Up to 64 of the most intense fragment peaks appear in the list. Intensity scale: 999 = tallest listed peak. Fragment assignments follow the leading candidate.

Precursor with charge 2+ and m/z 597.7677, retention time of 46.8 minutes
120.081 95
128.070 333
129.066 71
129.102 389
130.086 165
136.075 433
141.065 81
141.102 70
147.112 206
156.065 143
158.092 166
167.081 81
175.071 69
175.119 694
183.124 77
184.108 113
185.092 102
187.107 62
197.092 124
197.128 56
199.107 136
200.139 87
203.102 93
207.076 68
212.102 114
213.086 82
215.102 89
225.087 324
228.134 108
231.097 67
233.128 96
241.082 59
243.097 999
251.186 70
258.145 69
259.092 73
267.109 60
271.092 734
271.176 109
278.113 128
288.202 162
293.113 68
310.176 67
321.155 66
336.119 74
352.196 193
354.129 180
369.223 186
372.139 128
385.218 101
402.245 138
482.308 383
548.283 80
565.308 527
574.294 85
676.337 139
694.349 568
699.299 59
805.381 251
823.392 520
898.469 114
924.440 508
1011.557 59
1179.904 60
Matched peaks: y1 +R at 175.12; y2 +L at 288.20; y3 +N at 402.25; y4 +Y at 565.31; y5 +E at 694.35; y6 +E at 823.39; y7 +T at 924.44; b1 +(+26)-E at 156.07; b2 +D at 271.09; b3 +T at 372.14; y1-NH3 at 158.09; y2-NH3 at 271.18; y3-NH3 at 385.22; y4-NH3 at 548.28; y5-H2O at 676.34; y6-H2O at 805.38; b3-H2O at 354.13; a1 at 128.07; a2 at 243.10; internal-NL-CO at 200.14; internal-TE-CO at 203.10; internal-TE-H2O at 213.09; internal-NL at 228.13; internal-TE at 231.10; internal-EE-H2O at 241.08; internal-EE at 259.09; internal-YN at 278.11; internal-EY at 293.11; imm(Y) at 136.08
Proposed peptides:
1. (+26)-EDTEEYNLR (good)
PTMs: an acetaldehyde adduct on the N-terminus
Calculated mass: 1193.5200 Da
Precursor error: +0.7 ppm
Cleavages seen: 8 of 8
Protein's organism: Homo sapiens
Observed mass: 1193.521 Da
Residues whose order the peaks leave open: none

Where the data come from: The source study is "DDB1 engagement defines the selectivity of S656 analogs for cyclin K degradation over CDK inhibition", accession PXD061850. Sample species: Homo sapiens. Sample conditions: strain: OCI-AML5; material: cells. Proteins were proteolysed with trypsin. Instrument: Q Exactive HF (fragmentation by HCD).